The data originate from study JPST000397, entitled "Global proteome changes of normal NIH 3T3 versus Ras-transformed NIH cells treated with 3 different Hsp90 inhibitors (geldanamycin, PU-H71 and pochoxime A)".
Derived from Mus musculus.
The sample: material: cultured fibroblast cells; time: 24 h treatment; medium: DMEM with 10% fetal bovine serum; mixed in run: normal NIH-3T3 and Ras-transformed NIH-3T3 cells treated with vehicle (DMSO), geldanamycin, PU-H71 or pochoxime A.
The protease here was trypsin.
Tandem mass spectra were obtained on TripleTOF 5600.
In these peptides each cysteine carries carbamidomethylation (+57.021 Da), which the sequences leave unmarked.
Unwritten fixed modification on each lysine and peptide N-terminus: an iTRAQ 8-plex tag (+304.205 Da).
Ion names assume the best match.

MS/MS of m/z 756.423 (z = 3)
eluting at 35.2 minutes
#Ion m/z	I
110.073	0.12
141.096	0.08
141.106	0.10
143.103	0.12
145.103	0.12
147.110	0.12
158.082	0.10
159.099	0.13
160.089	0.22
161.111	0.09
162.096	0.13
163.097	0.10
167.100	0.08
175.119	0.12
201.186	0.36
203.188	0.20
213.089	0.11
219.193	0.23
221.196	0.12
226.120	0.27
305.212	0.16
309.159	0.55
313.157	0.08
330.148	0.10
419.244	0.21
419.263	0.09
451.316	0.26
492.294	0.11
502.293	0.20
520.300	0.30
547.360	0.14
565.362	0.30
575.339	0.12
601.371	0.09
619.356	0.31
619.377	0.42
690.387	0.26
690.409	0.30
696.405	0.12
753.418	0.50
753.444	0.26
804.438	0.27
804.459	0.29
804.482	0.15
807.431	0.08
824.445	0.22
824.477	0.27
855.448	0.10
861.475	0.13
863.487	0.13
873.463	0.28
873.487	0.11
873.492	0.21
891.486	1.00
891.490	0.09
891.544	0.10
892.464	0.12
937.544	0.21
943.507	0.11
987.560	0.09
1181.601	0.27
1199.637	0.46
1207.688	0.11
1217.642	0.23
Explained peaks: {"451.32": "y_1 +K", "565.36": "y_2 +N", "696.41": "y_3 +M", "753.42": "y_4 +G", "824.45": "y_5 +A", "937.54": "y_6 +L", "419.26": "b_1 +N", "520.30": "b_2 +T", "619.38": "b_3 +V", "690.41": "b_4 +A", "804.46": "b_5 +N", "891.49": "b_6 +S", "1217.64": "b_9 +PQT", "807.43": "y_5-NH3", "502.29": "b_2-H2O", "601.37": "b_3-H2O", "873.46": "b_6-H2O", "1199.64": "b_9-H2O", "863.49": "a_6", "226.12": "PQ internal", "305.21": "cleaved tag"}
Sequences that fit:
  NTVANSPQTLLAGMNK (almost certain)
Mods: only the fixed ones | Elemental formula: C83[13C]14H167N27[15N]2O30S | Calculated mass: 2266.2565 Da | Explained intensity: 46% | Bonds covered: 13 of 15 | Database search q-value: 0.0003 | Protein match: ATP-binding cassette sub-family E member 1 (Abce1, P61222) | Organism: Mus musculus | Observed mass: 2266.247 Da | Residues the ladder does not order: P7-T9